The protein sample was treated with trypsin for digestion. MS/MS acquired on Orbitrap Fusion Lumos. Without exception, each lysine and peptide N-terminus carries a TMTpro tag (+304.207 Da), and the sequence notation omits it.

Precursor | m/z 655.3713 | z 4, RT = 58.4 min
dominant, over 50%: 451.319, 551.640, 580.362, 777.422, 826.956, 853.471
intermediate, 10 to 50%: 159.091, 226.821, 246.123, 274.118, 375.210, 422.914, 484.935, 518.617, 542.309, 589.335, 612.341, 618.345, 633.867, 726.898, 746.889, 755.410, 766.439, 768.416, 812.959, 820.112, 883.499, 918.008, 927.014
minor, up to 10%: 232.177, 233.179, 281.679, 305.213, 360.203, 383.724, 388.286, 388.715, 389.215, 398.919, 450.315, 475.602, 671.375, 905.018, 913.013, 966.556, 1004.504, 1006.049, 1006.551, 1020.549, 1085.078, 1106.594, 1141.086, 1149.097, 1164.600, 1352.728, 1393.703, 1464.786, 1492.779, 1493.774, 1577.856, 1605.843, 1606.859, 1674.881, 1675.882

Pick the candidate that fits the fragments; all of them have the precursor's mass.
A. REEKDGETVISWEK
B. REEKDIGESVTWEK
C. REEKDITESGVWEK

A (REEKDGETVISWEK). The matched b and y ions number 20 for A, 13 for B and 10 for C.

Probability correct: 0.99
Fragment ions:
159.091 → Imm-W
246.123 → internal SW-CO
274.118 → internal SW
281.679 → y2-H2O(2+)
305.213 → whole tag
360.203 → b3(2+)
375.210 → y3-NH3(2+)
383.724 → y3(2+)
422.914 → b5(3+)
451.319 → y1
484.935 → b7(3+)
518.617 → b8(3+)
551.640 → b9(3+)
580.362 → y2
589.335 → b10(3+)
618.345 → b11(3+)
633.867 → b5(2+)
726.898 → b7(2+)
766.439 → y3
768.416 → b8-H2O(2+)
777.422 → b8(2+)
826.956 → b9(2+)
853.471 → y4
883.499 → b10(2+)
918.008 → b11-H2O(2+)
927.014 → b11(2+)
966.556 → y5
1006.049 → y12-H2O(2+)
1006.551 → y12-NH3(2+)
1352.728 → y9